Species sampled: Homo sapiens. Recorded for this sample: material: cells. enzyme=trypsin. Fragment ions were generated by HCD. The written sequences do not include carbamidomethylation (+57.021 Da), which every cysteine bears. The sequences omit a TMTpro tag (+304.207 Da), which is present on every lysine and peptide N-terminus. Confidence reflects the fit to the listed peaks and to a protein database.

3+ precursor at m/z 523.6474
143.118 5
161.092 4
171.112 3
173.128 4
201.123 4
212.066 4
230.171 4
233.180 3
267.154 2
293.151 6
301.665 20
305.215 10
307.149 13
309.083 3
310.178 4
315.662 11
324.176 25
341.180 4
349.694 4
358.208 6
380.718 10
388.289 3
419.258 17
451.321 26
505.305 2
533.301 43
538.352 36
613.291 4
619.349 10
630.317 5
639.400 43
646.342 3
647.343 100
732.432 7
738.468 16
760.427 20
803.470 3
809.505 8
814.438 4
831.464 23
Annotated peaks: 451.321 is y(1) | 538.352 is y(2) | 639.400 is y(3) | 738.468 is y(4) | 809.505 is y(5) | 419.258 is b(1) | 533.301 is b(2) | 647.343 is b(3) | 760.427 is b(4) | 831.464 is b(5) | 630.317 is b(3)-NH3 | 814.438 is b(5)-NH3 | 505.305 is a(2) | 619.349 is a(3) | 732.432 is a(4) | 803.470 is a(5) | 143.118 is int AV-CO | 171.112 is int AV | 173.128 is int VT-CO | 201.123 is int VT | 305.215 is tag ion
Rank 1: NNNLAVTSK (confident, 99%)
Modified residues: only the fixed ones; Formula: C55[13C]14H119N15[15N]4O21; Calculated mass: 1567.9179 Da; Precursor error: +1.6 ppm; Share of listed intensity explained: 74%; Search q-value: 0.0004; Protein's organism: Homo sapiens; Observed mass: 1567.920 Da